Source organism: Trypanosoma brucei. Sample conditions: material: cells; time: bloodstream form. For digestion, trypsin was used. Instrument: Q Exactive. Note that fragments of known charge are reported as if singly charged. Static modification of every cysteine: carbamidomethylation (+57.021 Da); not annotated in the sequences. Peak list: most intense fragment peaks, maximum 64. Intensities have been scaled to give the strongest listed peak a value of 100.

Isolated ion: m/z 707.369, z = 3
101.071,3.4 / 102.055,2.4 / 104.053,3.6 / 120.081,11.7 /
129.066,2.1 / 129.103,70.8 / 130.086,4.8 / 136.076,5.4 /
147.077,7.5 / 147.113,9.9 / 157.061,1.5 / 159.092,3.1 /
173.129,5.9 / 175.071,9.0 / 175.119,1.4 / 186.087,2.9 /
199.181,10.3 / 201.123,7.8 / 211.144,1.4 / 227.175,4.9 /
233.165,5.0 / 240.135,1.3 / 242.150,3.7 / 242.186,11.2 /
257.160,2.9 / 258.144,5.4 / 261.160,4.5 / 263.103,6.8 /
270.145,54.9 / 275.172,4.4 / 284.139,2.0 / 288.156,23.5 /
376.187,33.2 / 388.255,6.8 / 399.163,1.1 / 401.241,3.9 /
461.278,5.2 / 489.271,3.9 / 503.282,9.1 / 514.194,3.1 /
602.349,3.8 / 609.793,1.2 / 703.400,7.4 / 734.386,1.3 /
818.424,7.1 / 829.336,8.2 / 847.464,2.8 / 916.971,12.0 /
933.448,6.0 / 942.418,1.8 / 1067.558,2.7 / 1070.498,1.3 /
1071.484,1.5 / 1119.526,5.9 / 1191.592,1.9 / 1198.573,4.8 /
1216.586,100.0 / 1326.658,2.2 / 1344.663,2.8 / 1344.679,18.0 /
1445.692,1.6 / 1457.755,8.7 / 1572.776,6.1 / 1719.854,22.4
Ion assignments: 1216.586 y10; 129.103 y1-H2O; 270.145 b3-H2O; 376.187 int(LFD); 288.156 b3; 1719.854 y14; 1344.679 y11; 916.971 y15 2+; 120.081 immonium F; 242.186 int(IK); 199.181 int(IL-CO); 147.113 y1; 503.282 y4; 175.071 b2; 1457.755 y12; 201.123 int(SI); 147.077 a2; 703.400 y6; 818.424 y7; 263.103 int(FD); 388.255 y3; 1572.776 y13; 933.448 y8; 173.129 int(SI-CO); 1119.526 y9; 258.144 y2-NH3; 461.278 int(SILF); 233.165 int(LF-CO); 227.175 int(IL); 130.086 y1-NH3; 1198.573 y10-H2O; 261.160 int(LF); 275.172 y2; 489.271 int(ILFD); 401.241 b4; 602.349 y5; 242.150 int(LQ); 101.071 immonium Q; 159.092 immonium W; 514.194 int(PWDD); 257.160 y2-H2O; 1326.658 y11-H2O; 284.139 int(PW); 157.061 b2-H2O; 399.163 int(PWD)
Possible sequences:
* SSILFDIKPWDDTVDLQK 0.99
Modifications: none | Formula: C97H150N22O31 | Calculated monoisotopic mass: 2119.0837 Da | Intensity explained: 92% | Bond coverage: 16 of 17 | Neutral mass: 2119.085 Da | Order not fixed by the main ion series: none